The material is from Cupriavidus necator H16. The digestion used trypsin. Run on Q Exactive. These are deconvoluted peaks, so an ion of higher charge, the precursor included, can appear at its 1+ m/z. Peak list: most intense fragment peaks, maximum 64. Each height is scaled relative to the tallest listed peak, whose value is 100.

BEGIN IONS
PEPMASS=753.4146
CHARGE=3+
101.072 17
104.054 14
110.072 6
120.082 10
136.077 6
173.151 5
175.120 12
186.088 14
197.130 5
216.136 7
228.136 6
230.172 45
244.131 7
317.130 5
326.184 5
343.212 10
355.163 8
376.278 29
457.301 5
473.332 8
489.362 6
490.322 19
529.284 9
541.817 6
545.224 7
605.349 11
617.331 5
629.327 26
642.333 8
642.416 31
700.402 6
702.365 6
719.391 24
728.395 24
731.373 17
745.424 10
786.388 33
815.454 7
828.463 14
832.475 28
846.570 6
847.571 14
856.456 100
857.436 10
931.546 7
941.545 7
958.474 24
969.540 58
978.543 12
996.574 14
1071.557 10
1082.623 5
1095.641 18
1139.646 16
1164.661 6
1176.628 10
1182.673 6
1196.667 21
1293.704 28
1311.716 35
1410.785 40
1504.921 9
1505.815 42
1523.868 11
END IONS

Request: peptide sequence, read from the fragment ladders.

Precursor m/z 753.4146, charge 3+, neutral mass 2257.222 Da.

y ions in order from the C-terminus, measured from water plus a proton (19.018):
y1 376.278: +357.260 = K(+229.16)
y2 490.322: +114.044 = N
y3 605.349: +115.027 = D
y4 719.391: +114.042 = N
y5 832.475: +113.084 = L/I
y6 931.546: +99.071 = V
y 1176.628: +245.082 = possibly M + N
Final y -> MH+: 1081.60 = an unassigned stretch

The b series goes from the N-terminus, and its starting value is a proton (1.007):
b 629.327: +628.320 = an unassigned stretch
b 728.395: +99.068 = V
b 856.456: +128.061 = Q
b 969.540: +113.084 = L/I
b 1082.623: +113.083 = L/I
b 1139.646: +57.023 = G
b 1196.667: +57.021 = G

Across the two ladders, b 1196.667 to the complement of y 931.546: 131.02 = M

Combined: <gap 628.320>VQLLGGMVLNDNK[TMT6plex]. These steps give only the mass of each gap. Leu and Ile weigh the same, so both are written L.

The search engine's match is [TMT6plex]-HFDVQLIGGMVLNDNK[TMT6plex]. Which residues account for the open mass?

[TMT6plex]-HFD accounts for the 628.320 gap (calc. 628.317).
Total: 2257.229 Da calculated, 2257.222 Da from the precursor.

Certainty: high
What each peak is: immonium Q at 101.072, immonium M at 104.054, immonium H at 110.072, immonium F at 120.082, VQ internal at 228.136, intact tag at 230.172, y1 at 376.278, y2 at 490.322, b7^2 at 541.817, y3 at 605.349, b3 at 629.327, a4 at 700.402, y4-NH3 at 702.365, y4 at 719.391, b4 at 728.395, a5 at 828.463, y5 at 832.475, b5 at 856.456, y6 at 931.546, a6 at 941.545, b6 at 969.540, b7 at 1082.623, b8 at 1139.646, y9 at 1176.628, b9 at 1196.667